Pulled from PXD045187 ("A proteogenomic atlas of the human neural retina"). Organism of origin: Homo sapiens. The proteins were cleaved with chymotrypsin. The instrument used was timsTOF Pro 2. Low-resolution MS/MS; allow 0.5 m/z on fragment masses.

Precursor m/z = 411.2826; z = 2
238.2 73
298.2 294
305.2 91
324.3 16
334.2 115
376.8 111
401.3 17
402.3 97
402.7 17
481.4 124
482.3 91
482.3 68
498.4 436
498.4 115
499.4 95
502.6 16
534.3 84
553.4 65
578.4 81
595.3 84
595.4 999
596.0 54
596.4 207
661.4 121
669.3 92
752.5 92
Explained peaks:
m/z 401.3: y3
m/z 498.4: y4
m/z 595.4: y5
m/z 298.2: y5^2+
m/z 324.3: b3
m/z 534.3: b5
m/z 481.4: y4-NH3
m/z 578.4: y5-NH3
m/z 402.3: parent-H2O^2+
Plausible peptides: {"LLPPLRI": 0.75, "LLPPRIL": 0.10, "another sequence or form": 0.15}
Different peptides fit this precursor.